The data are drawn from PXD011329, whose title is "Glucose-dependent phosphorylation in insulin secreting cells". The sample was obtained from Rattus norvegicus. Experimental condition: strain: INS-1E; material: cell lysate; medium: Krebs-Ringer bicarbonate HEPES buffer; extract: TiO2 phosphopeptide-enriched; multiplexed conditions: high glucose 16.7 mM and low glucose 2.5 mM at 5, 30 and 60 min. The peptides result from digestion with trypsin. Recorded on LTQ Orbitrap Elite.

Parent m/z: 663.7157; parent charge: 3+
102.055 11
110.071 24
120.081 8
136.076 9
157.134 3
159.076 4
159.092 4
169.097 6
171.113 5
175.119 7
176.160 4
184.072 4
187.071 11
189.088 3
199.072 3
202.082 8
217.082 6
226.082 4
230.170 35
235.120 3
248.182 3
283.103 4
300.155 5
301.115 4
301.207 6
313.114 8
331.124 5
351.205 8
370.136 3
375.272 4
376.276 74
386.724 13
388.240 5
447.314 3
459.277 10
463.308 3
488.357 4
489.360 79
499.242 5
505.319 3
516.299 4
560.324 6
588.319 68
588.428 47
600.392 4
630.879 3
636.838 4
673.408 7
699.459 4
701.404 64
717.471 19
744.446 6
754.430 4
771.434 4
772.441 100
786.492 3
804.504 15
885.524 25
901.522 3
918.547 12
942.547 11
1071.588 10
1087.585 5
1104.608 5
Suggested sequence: (tmt)-ASAELALGENSEVLK(tmt)
Chance of being right: 99%
Alternatives: none close
Mods: a TMT 6/10/11-plex tag on the N-terminus and a TMT 6/10/11-plex tag on K15
Bonds covered: 14 of 14
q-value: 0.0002
Observed mass: 1988.125 Da
Order not shown by the fragments: none
Fragment assignments: 102.055 imm E, 159.076 SA internal, 171.113 LG internal, 184.072 NS-H2O internal, 187.071 GE internal, 189.088 SE-CO internal, 199.072 SE-H2O internal, 202.082 NS internal, 217.082 SE internal, 230.170 cleaved tag, 283.103 GEN-H2O internal, 300.155 LGE internal, 301.115 GEN internal, 301.207 b1, 313.114 ENS-H2O internal, 331.124 ENS internal, 376.276 y1, 388.240 b2, 459.277 b3, 489.360 y2, 560.324 a4, 588.319 b4, 588.428 y3, 673.408 a5, 699.459 y4-H2O, 701.404 b5, 717.471 y4, 744.446 a6, 754.430 b6-H2O, 772.441 b6, 786.492 y5-H2O, 804.504 y5, 885.524 b7, 901.522 y6-NH3, 918.547 y6, 942.547 b8, 1071.588 b9, 1087.585 y8-NH3, 1104.608 y8